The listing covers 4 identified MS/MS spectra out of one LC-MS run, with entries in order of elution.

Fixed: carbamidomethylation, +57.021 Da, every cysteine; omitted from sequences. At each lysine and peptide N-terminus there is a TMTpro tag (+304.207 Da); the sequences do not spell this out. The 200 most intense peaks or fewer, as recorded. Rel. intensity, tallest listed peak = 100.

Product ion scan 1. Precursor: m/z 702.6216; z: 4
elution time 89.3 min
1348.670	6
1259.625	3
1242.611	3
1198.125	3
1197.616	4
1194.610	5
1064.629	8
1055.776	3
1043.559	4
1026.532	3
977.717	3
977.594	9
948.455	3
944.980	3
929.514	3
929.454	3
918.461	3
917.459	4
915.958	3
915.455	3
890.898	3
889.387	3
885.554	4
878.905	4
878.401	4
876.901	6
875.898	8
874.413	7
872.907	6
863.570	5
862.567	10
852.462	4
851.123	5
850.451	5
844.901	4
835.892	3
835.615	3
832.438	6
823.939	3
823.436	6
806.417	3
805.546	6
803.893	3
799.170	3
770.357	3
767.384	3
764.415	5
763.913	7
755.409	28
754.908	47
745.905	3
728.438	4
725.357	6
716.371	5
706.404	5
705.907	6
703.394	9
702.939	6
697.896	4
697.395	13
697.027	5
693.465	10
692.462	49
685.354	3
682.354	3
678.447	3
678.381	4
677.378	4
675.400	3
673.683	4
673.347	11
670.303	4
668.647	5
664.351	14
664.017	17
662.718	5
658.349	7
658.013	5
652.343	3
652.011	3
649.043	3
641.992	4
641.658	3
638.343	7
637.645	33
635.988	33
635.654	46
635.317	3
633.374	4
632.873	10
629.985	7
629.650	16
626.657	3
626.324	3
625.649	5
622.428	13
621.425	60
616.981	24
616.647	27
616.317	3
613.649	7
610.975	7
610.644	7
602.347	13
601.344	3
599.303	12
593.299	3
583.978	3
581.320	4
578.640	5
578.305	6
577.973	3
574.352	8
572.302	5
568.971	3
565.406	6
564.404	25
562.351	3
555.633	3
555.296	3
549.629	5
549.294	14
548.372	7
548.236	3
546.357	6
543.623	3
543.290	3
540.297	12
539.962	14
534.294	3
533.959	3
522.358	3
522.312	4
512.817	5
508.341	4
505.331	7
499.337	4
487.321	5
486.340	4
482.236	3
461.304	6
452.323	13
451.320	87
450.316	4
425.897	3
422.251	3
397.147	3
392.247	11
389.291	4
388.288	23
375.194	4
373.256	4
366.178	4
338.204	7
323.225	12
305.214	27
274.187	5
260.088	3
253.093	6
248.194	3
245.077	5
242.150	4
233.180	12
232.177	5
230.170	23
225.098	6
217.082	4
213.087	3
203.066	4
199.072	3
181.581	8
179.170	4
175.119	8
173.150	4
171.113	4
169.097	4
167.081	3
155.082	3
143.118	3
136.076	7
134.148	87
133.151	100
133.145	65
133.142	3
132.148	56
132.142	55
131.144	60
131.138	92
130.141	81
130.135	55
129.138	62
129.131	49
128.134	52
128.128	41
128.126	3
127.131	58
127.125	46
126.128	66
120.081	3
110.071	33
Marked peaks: 110.071: imm. H, 126.128: reporter ion, 127.125: reporter ion, 127.131: reporter ion, 128.126: reporter ion, 128.128: reporter ion, 128.134: reporter ion, 129.131: reporter ion, 129.138: reporter ion, 130.135: reporter ion, 130.141: reporter ion, 131.138: reporter ion, 131.144: reporter ion, 132.142: reporter ion, 132.148: reporter ion, 133.142: reporter ion, 133.145: reporter ion, 133.151: reporter ion, 134.148: reporter ion, 143.118: GL-28 internal, 171.113: GL internal, 203.066: SD internal, 217.082: ED-28 internal, 225.098: HS internal, 242.150: GLA internal, 245.077: ED internal, 253.093: DH internal, 260.088: SDG internal, 305.214: intact tag, 392.247: b1, 397.147: HSDG internal, 451.320: y1, 452.323: y1 iso1, 487.321: b2-18, 505.331: b2, 562.351: EK internal, 564.404: y2, 565.406: y2 iso1, 574.352: b3-98, 601.344: y9^2+, 621.425: y3, 622.428: y3 iso1, 632.873: b6-98^2+, 633.374: b6-98^2+ iso1, 673.347: b6-17^2+, 677.378: KED internal, 692.462: y4, 693.465: y4 iso1, 697.395: b7-98^2+, 697.896: b7-98^2+ iso1, 754.908: b8-98^2+, 755.409: b8-98^2+ iso1, 803.893: b8^2+, 805.546: y5, 806.417: EKED internal, 823.436: b9-98^2+, 823.939: b9-98^2+ iso1, 832.438: b5-98, 862.567: y6, 863.570: y6 iso1, 977.594: y7, 1064.629: y8
Hits:
* SLS[+79.9663]EEKEDHSDGLAGLK [near certain, 99%]
Modified residues: phosphorylation on S3
Formula: C99[13C]21H199N24[15N]6O43P
Calculated mass: 2806.4572 Da
Backbone bonds with an ion: 11 of 16
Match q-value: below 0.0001

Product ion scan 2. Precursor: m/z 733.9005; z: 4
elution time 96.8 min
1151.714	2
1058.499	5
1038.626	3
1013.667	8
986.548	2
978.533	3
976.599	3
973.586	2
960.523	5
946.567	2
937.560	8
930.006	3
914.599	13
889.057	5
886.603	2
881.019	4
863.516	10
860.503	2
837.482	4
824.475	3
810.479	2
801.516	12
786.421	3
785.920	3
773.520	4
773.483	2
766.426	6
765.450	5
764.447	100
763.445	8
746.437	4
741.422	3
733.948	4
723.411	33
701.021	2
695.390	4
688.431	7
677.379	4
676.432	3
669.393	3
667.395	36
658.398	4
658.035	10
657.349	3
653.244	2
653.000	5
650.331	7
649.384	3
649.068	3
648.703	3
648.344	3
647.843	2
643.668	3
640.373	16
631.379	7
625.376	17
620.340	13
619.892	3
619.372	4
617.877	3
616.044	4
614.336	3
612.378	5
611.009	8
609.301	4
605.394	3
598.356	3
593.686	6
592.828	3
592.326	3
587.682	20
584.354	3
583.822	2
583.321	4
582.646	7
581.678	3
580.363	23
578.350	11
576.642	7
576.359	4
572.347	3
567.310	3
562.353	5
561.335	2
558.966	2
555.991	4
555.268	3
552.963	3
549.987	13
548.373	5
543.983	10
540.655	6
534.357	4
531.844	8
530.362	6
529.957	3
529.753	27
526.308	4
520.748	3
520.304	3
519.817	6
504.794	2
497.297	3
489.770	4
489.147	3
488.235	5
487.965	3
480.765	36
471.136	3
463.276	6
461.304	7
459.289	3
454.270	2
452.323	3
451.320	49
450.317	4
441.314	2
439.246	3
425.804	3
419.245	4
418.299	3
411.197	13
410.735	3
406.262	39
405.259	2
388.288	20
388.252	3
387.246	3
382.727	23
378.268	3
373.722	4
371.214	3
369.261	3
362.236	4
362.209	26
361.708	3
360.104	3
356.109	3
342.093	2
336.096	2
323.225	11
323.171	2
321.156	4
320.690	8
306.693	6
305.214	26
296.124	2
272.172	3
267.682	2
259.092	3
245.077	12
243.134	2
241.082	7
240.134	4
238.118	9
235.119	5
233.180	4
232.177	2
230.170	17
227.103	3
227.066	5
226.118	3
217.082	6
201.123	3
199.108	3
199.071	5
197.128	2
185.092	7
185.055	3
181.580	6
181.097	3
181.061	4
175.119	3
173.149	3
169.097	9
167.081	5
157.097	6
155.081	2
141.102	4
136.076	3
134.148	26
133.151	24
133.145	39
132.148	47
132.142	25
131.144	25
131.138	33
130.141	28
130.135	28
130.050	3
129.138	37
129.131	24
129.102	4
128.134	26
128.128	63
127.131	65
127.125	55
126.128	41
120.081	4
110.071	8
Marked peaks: 110.071: imm. H, 126.128: reporter ion, 127.125: reporter ion, 127.131: reporter ion, 128.128: reporter ion, 128.134: reporter ion, 129.131: reporter ion, 129.138: reporter ion, 130.135: reporter ion, 130.141: reporter ion, 131.138: reporter ion, 131.144: reporter ion, 132.142: reporter ion, 132.148: reporter ion, 133.145: reporter ion, 133.151: reporter ion, 134.148: reporter ion, 155.081: PG internal, 157.097: PS-28 internal, 167.081: PS-18 internal, 185.092: PS internal, 197.128: VP internal, 199.071: SE-18 internal, 217.082: SE internal, 235.119: PH internal, 305.214: intact tag, 320.690: b3^2+, 336.096: T[+79.9663]PG internal, 362.209: b4-98^2+, 373.722: y4-18^2+, 378.268: a1, 382.727: y4^2+, 406.262: b1, 410.735: b5-98^2+, 411.197: b4^2+, 439.246: b6-98^2+, 451.320: y1, 452.323: y1 iso1, 488.235: b6^2+, 529.753: b7-98^2+, 530.362: PK internal, 562.353: y2-18, 572.347: y8-17^2+, 580.363: y2, 612.378: a3, 640.373: b3, 649.384: y3-18, 653.000: b12^3+, 667.395: y3, 688.431: PKSA internal, 723.411: b4-98, 746.437: y4-18, 764.447: y4, 765.450: y4 iso1, 801.516: PKSAI internal, 863.516: y5, 889.057: y11^2+, 914.599: PKSAIL internal, 930.006: b12-98^2+, 976.599: y6, 986.548: b13-98^2+, 1058.499: b7-98
Hits:
* TPHT[+79.9663]PGT[+79.9663]PKSAILVPSEK [near certain, 98%]
Modified residues: phosphorylation on T4 and phosphorylation on T7
Formula: C107[13C]21H215N25[15N]6O41P2
Calculated mass: 2931.5694 Da
Backbone bonds with an ion: 11 of 17
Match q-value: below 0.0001

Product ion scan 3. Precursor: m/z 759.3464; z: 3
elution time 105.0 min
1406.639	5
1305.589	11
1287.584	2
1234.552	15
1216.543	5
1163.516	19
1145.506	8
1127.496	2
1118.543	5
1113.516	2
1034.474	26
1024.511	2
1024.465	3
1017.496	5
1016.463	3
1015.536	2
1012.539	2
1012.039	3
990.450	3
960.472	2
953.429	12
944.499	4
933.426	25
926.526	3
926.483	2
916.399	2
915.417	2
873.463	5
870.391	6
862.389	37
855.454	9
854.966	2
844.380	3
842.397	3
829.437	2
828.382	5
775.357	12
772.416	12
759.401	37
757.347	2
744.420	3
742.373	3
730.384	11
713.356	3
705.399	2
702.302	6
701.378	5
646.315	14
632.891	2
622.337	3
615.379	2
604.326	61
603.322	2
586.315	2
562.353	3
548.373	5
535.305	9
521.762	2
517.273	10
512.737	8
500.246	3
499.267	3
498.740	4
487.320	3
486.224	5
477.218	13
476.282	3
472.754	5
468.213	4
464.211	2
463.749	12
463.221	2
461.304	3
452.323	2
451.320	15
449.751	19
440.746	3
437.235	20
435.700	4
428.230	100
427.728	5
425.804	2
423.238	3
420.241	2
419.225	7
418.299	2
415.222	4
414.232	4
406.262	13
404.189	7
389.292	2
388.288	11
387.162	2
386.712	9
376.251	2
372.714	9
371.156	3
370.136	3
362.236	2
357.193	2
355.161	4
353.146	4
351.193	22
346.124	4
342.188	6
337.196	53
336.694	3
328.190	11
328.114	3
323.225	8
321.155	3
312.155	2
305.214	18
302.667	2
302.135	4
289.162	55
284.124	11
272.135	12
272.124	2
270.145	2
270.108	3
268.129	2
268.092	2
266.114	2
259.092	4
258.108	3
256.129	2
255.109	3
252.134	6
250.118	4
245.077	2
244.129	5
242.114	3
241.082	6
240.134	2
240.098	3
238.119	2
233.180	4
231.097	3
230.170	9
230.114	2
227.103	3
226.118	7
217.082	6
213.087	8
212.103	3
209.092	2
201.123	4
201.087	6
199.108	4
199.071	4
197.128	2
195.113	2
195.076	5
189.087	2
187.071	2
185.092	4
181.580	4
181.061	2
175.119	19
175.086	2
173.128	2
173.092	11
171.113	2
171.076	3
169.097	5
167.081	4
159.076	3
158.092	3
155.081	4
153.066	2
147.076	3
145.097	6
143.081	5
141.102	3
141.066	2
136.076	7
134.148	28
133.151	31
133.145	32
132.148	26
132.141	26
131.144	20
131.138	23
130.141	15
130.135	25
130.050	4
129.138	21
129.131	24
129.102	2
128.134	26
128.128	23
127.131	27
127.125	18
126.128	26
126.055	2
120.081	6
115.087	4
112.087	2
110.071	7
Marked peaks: 112.087: imm. R-17, 115.087: AA-28 internal, 126.128: reporter ion, 127.125: reporter ion, 127.131: reporter ion, 128.128: reporter ion, 128.134: reporter ion, 129.131: reporter ion, 129.138: reporter ion, 130.135: reporter ion, 130.141: reporter ion, 131.138: reporter ion, 131.144: reporter ion, 132.141: reporter ion, 132.148: reporter ion, 133.145: reporter ion, 133.151: reporter ion, 134.148: reporter ion, 141.066: AS-18 internal, 141.102: PA-28 internal, 143.081: AA internal, 145.097: AT-28 internal, 155.081: AT-18 internal, 158.092: y1-17, 159.076: AS internal, 169.097: PA internal, 173.092: AT internal, 175.119: y1, 189.087: SE-28 internal, 199.071: SE-18 internal, 201.087: AE internal, 213.087: ET-18 internal, 217.082: SE internal, 226.118: ATA-18 internal, 231.097: ET internal, 241.082: EE-18 internal, 244.129: ATA internal, 252.134: PAT-18 internal, 259.092: EE internal, 270.145: PAT internal, 272.124: AAE internal, 272.135: y2-17, 284.124: AET-18 internal, 289.162: y2, 302.135: AET internal, 305.214: intact tag, 328.114: SEE-18 internal, 346.124: SEE internal, 387.162: y3-17, 404.189: y3, 406.262: b1, 499.267: y4-18, 500.246: y4-17, 517.273: y4, 535.305: b2, 604.326: b3-98, 646.315: y5, 701.378: b4-98, 702.302: b3, 757.347: y6-18, 772.416: b5-98, 775.357: y6, 842.397: a5, 844.380: y7-18, 862.389: y7, 870.391: b5, 873.463: b6-98, 915.417: y8-18, 916.399: y8-17, 933.426: y8, 944.499: b7-98, 953.429: b6-18, 1015.536: b8-98, 1016.463: y9-18, 1024.465: b7-18, 1034.474: y9, 1113.516: b8, 1145.506: y10-18, 1163.516: y10, 1216.543: y11-18, 1234.552: y11, 1287.584: y12-18, 1305.589: y12, 1406.639: y13
Hits:
* TES[+79.9663]PATAAETASEELDNR [near certain, 99%]
Modified residues: phosphorylation on S3
Formula: C83[13C]7H148N23[15N]2O41P
Calculated mass: 2275.0178 Da
Backbone bonds with an ion: 16 of 17
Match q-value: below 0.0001

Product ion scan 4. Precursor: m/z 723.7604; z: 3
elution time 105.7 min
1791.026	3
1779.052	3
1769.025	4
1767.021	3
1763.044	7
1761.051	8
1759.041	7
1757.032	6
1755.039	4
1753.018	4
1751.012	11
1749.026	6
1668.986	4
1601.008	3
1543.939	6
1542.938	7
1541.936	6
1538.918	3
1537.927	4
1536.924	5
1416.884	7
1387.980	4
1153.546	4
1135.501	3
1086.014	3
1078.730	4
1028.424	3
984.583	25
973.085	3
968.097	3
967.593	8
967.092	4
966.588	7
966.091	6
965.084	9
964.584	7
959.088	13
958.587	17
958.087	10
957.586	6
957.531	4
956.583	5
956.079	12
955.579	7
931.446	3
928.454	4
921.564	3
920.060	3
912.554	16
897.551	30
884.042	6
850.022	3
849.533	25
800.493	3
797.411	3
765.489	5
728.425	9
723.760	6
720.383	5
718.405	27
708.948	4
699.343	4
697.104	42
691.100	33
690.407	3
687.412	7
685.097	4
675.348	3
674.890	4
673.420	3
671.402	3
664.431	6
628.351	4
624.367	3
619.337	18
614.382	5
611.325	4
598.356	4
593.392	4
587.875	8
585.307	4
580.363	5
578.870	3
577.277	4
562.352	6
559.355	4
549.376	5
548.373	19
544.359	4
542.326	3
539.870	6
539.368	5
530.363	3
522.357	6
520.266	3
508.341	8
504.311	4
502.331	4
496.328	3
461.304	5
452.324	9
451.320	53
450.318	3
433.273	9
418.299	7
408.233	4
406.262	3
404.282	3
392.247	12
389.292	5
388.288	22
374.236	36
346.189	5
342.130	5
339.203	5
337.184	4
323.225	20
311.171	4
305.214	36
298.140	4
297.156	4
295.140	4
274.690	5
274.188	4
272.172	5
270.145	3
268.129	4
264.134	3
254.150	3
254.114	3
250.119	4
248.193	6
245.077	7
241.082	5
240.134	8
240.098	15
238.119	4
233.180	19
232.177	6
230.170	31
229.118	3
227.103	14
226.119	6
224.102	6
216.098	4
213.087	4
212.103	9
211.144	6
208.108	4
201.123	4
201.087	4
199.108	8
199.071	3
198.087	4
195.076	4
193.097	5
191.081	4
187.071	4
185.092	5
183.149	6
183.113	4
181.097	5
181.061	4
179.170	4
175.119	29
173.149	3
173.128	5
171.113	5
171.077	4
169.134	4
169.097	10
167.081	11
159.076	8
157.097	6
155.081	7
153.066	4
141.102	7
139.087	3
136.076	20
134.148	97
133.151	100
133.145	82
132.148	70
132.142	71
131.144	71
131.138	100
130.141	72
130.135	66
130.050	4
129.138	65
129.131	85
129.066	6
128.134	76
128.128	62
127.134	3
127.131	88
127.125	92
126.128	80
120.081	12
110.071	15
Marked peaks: 126.128: reporter ion, 127.125: reporter ion, 127.131: reporter ion, 127.134: reporter ion, 128.128: reporter ion, 128.134: reporter ion, 129.131: reporter ion, 129.138: reporter ion, 130.135: reporter ion, 130.141: reporter ion, 131.138: reporter ion, 131.144: reporter ion, 132.142: reporter ion, 132.148: reporter ion, 133.145: reporter ion, 133.151: reporter ion, 134.148: reporter ion, 175.119: y1, 274.188: y2, 305.214: intact tag, 542.326: b3-98, 544.359: b5-98^2+, 559.355: y5, 587.875: b6-98^2+, 628.351: b6-17^2+, 687.412: y6, 691.100: p-98^3+, 708.948: y10^2+, 723.760: p^3+, 765.489: y11^2+, 800.493: y7, 849.533: y13^2+, 850.022: b11-98^2+, 897.551: y8, 984.583: y9, 1416.884: y10, 1601.008: y12
Hits:
* S[+79.9663]PALKSPLQSVVVR [near certain, 99%]
Modified residues: phosphorylation on S1
Formula: C82[13C]14H168N21[15N]4O28P
Calculated mass: 2168.2579 Da
Backbone bonds with an ion: 11 of 13
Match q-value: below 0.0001

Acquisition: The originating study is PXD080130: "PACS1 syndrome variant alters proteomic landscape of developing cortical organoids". Source organism: Homo sapiens. Organoids were sonicated and digested with trypsin on S-Traps, then labelled in five TMTpro 16-plexes with a pooled reference channel. Peptides were split for high-pH reverse-phase fractionation (8 fractions) and Fe-NTA phosphopeptide enrichment (5 fractions), then analysed on an Orbitrap Fusion Lumos. Experimental condition: material: cortical organoids. The peptides result from digestion with trypsin. How were the spectra acquired? On Orbitrap Fusion Lumos, using HCD.